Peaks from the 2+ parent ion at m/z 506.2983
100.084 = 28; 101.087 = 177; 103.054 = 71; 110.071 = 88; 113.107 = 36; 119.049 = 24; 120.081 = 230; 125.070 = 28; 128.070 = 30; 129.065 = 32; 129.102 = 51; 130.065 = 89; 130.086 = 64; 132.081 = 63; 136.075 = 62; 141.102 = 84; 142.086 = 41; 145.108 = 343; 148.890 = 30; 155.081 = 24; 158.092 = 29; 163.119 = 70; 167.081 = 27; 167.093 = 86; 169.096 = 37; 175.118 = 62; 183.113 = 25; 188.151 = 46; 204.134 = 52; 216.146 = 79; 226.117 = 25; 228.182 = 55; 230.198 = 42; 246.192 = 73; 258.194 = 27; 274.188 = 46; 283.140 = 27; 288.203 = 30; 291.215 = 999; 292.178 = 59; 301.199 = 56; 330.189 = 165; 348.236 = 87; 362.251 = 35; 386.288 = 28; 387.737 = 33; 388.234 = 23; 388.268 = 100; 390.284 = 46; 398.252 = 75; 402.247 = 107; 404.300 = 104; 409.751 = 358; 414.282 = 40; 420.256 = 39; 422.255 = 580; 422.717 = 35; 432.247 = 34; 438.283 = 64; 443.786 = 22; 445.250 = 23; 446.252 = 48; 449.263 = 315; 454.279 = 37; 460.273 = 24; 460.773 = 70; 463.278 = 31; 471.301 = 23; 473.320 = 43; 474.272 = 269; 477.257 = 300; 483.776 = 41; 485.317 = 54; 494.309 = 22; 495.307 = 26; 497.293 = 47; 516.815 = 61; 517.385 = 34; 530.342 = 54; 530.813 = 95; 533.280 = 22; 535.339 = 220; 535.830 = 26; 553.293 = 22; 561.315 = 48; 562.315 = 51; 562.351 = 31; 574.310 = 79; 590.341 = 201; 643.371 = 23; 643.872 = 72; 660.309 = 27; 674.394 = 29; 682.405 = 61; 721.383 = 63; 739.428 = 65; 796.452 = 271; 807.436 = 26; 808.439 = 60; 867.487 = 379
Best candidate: [iTRAQ4plex]-AGGFLMK[iTRAQ4plex]
How sure: 99%
Modified residues: an iTRAQ 4-plex tag on the N-terminus and an iTRAQ 4-plex tag on K7; Theoretical neutral mass: 1010.5827 Da; Mass error: -0.6 ppm; Share of listed intensity explained: 45%; Protein match: Phosphoglycerate kinase 1 (PGK1, P00558); Species: Homo sapiens
Interpreted peaks:
ion	m/z
imm(F)	120.081
cleaved tag	145.108
a1	188.151
b1	216.146
y1-NH3	274.188
y1	291.215
b3	330.189
y2	422.255
a4	449.263
b4	477.257
precursor-H2O²⁺	497.293
y3	535.339
b5	590.341
y4	682.405
b6	721.383
y5	739.428
y6	796.452

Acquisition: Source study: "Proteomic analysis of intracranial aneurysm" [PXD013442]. The biological material was derived from Homo sapiens. Sample conditions: material: brain vessel tissue; groups in itraq mix: control and three intracranial aneurysm subgroups (pooled). Protease used: trypsin. Precursors were fragmented using HCD; instrument: LTQ Orbitrap.